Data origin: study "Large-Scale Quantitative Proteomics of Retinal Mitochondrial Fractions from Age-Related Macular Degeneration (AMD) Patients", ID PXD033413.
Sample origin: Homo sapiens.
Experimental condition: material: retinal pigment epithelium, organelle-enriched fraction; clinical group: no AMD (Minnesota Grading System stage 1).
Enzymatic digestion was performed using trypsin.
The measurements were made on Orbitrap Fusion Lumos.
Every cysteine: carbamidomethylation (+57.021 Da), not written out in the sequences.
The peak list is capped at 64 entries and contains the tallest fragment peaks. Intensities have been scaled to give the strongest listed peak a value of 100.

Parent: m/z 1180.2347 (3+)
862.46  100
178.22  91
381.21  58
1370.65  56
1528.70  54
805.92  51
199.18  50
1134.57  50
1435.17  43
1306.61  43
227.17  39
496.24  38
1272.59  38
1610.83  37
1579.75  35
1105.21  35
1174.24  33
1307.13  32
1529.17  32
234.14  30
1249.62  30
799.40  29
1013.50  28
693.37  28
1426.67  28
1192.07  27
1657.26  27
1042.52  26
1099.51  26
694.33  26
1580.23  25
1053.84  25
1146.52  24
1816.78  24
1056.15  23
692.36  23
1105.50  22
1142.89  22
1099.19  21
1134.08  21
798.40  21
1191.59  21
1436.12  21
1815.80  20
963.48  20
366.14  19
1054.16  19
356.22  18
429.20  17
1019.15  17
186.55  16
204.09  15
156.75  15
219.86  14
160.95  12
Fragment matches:
- y2, 234.14
- y3, 381.21
- y4, 496.24
- y6, 692.36
- y9, 963.48
- y14, 1610.83
- y14^2, 805.92
- y15^2, 862.46
- y20^2, 1134.08
- y21^2, 1191.59
- y23^2, 1306.61
- y24^2, 1370.65
- y25^2, 1435.17
- b2, 227.17
- b3, 356.22
- b6, 799.40
- b8, 1042.52
- b10, 1272.59
- b15, 1815.80
- b19^2, 1146.52
- b27^2, 1579.75
- y25-NH3^2, 1426.67
- a2, 199.18
- p-H2O^3, 1174.24
Proposed sequence: LLEQWEKDDDIEEGDLPEHKRP[+15.9949]SAPVDFSK
Assignment confidence: 0.60
Alternative assignments: LLEQWEKDDDIEEGDLP[+15.9949]EHKRPSAPVDFSK (prob. 0.05)
The doubt is over which residue is modified.